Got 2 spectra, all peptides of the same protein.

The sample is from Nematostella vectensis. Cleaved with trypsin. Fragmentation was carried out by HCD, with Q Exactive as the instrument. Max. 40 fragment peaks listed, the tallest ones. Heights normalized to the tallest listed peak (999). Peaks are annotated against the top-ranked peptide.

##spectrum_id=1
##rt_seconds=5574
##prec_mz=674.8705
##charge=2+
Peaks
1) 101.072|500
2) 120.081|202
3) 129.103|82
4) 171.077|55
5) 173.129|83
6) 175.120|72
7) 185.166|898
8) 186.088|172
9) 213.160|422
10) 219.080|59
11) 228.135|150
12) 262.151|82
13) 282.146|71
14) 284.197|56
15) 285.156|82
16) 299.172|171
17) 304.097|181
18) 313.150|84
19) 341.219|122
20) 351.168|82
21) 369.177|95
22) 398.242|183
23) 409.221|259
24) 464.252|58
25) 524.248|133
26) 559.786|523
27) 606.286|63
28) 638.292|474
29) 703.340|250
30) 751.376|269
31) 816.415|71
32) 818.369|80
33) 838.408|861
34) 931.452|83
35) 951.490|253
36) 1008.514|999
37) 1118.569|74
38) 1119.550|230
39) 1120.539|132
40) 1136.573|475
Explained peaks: 175.120 (y1); 262.151 (y2); 409.221 (y3); 524.248 (y4); 638.292 (y5); 751.376 (y6); 838.408 (y7); 951.490 (y8); 1008.514 (y9); 1136.573 (y10); 213.160 (b2); 341.219 (b3); 398.242 (b4); 1118.569 (y10-H2O); 1119.550 (y10-NH3); 559.786 (y10-H2O++); 185.166 (a2); 186.088 (QG internal); 228.135 (VQ internal); 285.156 (VQG internal); 299.172 (QGL internal); 101.072 (Imm-Q); 120.081 (Imm-F)
Interpretation: IVQGLSINDFSR
Conf.: 0.99
Runners-up: none close

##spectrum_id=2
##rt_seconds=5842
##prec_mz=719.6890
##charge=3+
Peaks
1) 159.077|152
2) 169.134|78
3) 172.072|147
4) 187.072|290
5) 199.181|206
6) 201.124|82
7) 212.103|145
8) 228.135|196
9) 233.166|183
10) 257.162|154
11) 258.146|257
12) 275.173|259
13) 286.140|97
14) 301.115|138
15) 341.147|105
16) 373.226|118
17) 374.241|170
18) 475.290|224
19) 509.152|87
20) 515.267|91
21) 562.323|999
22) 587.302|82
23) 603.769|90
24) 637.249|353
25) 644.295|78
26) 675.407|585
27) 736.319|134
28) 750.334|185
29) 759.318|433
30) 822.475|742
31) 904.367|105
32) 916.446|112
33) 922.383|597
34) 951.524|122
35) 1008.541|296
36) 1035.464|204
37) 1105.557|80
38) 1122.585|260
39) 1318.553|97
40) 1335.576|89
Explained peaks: 275.173 (y2); 374.241 (y3); 475.290 (y4); 562.323 (y5); 675.407 (y6); 822.475 (y7); 951.524 (y8); 1008.541 (y9); 1122.585 (y10); 187.072 (b2); 286.140 (b3); 644.295 (b6); 759.318 (b7); 922.383 (b8); 1035.464 (b9); 603.769 (b11++); 1335.576 (b12); 257.162 (y2-H2O); 1105.557 (y10-NH3); 904.367 (b8-H2O); 1318.553 (b12-NH3); 159.077 (a2); 258.146 (a3); 172.072 (NG internal); 201.124 (IS internal); 228.135 (LN internal); 301.115 (NGE internal); 509.152 (DDDY internal)
Interpretation: DAVKDDDYLNGEFISTVQK
Conf.: 0.99
Runners-up: none close

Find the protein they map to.
Malate dehydrogenase, cytoplasmic (NEMVEDRAFT_v1g185681, A7S4V3).

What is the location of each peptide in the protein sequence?
DAVKDDDYLNGEFISTVQK (211-229), IVQGLSINDFSR (298-309).

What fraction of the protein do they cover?
31 of 333 residues; coverage 9%.